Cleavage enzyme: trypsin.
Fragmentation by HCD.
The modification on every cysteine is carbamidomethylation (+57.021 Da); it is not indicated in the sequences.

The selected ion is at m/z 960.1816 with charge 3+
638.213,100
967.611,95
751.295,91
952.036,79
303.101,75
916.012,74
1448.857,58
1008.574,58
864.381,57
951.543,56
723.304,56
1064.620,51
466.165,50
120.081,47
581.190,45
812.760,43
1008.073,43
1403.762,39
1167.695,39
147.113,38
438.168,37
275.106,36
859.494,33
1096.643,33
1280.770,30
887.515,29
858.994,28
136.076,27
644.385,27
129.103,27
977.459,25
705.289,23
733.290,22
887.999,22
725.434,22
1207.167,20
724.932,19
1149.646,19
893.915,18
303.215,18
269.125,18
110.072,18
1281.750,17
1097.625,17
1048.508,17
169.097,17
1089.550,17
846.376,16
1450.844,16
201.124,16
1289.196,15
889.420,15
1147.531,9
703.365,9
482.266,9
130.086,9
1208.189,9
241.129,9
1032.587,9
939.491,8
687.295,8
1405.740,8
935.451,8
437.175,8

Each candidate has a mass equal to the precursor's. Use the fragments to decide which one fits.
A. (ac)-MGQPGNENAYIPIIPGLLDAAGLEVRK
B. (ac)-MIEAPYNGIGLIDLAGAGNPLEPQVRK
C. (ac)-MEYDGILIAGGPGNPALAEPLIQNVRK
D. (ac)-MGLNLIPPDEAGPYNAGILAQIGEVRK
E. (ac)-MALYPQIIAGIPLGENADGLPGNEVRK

Option C. b and y ions matched to peaks: 2 for A, 2 for B, 24 for C, 2 for D and 2 for E.

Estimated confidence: good
Labelled peaks:
638.213  b5
967.611  y8
751.295  b6
952.036  y19 2+ 13C
303.101  b2
916.012  y18 2+
1448.857  y13
1008.574  y20 2+ 13C
864.381  b7
951.543  y19 2+
723.304  a6
1064.620  y21 2+
466.165  b3
581.190  b4
1008.073  y20 2+
1167.695  y10
147.113  y1
438.168  a3
275.106  a2
859.494  y16 2+ 13C
1096.643  y9
1280.770  y11
887.515  y17 2+
858.994  y16 2+
136.076  imm Y
644.385  y5
129.103  y1-H2O
977.459  b8
733.290  b6-H2O
725.434  y13 2+ 13C
1207.167  y24 2+
724.932  y13 2+
303.215  y2
269.125  PGN internal
1048.508  b9
169.097  PA internal
846.376  b7-H2O
130.086  y1-NH3